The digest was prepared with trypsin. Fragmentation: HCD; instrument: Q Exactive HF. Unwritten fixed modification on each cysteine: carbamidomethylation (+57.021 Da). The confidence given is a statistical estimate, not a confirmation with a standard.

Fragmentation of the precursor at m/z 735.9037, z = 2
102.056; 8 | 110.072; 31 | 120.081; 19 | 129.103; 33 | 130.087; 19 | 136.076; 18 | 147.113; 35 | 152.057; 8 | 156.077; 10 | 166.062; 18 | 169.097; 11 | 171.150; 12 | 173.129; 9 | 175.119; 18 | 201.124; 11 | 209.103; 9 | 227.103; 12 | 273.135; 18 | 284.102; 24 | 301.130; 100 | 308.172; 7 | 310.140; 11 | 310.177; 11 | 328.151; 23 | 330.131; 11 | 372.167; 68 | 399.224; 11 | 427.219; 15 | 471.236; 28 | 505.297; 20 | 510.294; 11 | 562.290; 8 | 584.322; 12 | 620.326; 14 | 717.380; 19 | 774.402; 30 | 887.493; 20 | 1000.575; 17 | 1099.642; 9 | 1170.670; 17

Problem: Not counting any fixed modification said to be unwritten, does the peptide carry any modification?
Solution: Yes. Modification(s): deamidation on N9.

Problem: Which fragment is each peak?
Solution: 147.113: y1; 505.297: y5; 620.326: y6; 717.380: y7; 774.402: y8; 887.493: y9; 1000.575: y10; 1099.642: y11; 1170.670: y12; 301.130: b2; 372.167: b3; 471.236: b4; 584.322: b5; 129.103: y1-H2O; 130.087: y1-NH3; 273.135: a2; 209.103: int(HA); 308.172: int(HAV); 110.072: Imm-H; 136.076: Imm-Y

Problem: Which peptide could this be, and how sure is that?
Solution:
#1 YHAVIIGPN[+0.9840]GSTIK	high